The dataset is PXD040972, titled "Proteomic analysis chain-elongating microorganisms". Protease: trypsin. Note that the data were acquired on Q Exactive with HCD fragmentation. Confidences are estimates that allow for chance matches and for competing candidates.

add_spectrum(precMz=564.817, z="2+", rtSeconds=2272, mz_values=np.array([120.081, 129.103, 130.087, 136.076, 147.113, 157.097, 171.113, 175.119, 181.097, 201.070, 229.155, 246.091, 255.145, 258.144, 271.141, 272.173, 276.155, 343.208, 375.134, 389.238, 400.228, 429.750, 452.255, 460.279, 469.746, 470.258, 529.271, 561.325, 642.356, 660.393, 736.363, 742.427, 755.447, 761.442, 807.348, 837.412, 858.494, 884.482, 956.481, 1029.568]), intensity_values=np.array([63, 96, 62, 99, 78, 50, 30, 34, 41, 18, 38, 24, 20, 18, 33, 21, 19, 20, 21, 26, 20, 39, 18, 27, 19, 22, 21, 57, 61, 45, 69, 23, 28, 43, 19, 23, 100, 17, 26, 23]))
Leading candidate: VGNPTVTALEK
Estimated confidence: 99%
Lower-ranked matches: none
Mods: none
Bond coverage: 9 of 10
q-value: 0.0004
Measured neutral mass: 1127.619 Da
Order not shown by the fragments: V1-G2
Ion assignments:
147.113 → y1
276.155 → y2
389.238 → y3
460.279 → y4
561.325 → y5
660.393 → y6
761.442 → y7
858.494 → y8
429.750 → y8^2
157.097 → b2
271.141 → b3
130.087 → y1-NH3
258.144 → y2-H2O
129.103 → a2
470.258 → PTVTA internal